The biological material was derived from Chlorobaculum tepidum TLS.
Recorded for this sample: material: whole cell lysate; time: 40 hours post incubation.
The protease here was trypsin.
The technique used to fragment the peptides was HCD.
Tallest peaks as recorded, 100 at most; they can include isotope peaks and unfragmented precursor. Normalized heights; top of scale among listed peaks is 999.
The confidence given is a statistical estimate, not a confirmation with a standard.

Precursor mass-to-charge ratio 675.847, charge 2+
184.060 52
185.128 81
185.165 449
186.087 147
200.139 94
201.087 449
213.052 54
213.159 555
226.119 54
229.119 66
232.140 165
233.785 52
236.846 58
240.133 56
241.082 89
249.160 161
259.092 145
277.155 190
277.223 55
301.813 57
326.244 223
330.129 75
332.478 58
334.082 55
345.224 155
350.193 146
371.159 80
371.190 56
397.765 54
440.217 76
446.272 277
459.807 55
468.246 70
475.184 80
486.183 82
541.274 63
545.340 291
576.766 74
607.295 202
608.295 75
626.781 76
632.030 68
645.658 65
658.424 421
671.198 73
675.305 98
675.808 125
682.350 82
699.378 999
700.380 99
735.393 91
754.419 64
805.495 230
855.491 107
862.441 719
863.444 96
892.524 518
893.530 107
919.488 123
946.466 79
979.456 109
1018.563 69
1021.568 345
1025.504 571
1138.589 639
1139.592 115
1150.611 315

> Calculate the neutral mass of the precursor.
Multiplying (m/z − 1.00728) by 2 gives a neutral mass of 1349.679 Da.

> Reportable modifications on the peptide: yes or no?
None.

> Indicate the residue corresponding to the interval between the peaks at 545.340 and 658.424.
A residue mass of 113.084, that of leucine or isoleucine (L/I), matches the observed gap of 113.084.

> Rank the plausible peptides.
* AEEESFLVTLGR: very high, 99%

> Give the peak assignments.
201.087: b2 | 232.140: y2 | 330.129: b3 | 345.224: y3 | 446.272: y4 | 545.340: y5 | 658.424: y6 | 805.495: y7 | 892.524: y8 | 893.530: y8+i | 1021.568: y9 | 1150.611: y10

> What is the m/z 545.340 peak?
Identity of m/z 545.340: y5 - the last 5 residues (VTLGR), charge 1+.

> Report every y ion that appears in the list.
y2, y3, y4, y5, y6, y7, y8, y9 and y10.